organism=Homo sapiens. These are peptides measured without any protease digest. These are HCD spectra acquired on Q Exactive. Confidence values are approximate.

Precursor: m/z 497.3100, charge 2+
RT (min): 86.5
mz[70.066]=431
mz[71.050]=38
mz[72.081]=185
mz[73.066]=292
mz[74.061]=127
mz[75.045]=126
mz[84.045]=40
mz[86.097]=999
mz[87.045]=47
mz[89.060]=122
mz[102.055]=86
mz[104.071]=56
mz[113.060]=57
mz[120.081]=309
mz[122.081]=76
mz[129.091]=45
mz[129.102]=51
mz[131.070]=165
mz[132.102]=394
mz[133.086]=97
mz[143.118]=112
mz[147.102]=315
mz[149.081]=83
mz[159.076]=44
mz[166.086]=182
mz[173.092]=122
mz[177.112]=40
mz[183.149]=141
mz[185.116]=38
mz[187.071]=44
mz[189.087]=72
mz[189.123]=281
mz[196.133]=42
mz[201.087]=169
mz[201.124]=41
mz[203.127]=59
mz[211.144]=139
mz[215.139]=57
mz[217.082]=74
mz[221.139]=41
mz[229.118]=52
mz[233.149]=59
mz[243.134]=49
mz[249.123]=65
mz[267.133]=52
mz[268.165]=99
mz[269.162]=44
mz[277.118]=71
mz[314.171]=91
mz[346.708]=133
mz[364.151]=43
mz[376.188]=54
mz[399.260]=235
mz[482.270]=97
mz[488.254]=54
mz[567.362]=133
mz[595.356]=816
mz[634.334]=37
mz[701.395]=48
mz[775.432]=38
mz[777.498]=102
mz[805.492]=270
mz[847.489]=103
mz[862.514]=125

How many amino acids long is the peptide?
Number of residues: 9.

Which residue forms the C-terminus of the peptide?
It is leucine or isoleucine (L/I).

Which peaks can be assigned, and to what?
m/z 132.10: y1 +L
m/z 189.12: y2 +G
m/z 399.26: y4 +PL
m/z 482.27: b4
m/z 595.36: b5 +L
m/z 346.71: b6^2+ +P
m/z 805.49: b7 +L
m/z 862.51: b8 +G
m/z 567.36: a5
m/z 777.50: a7
m/z 183.15: internal-LP-CO
m/z 211.14: internal-LP
m/z 268.17: internal-PLG
m/z 70.07: immonium P
m/z 72.08: immonium V
m/z 84.05: immonium E-H2O
m/z 86.10: immonium L/I
m/z 102.06: immonium E

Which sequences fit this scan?
REPVLPLGL
Confidence: 99%
Runners-up: none close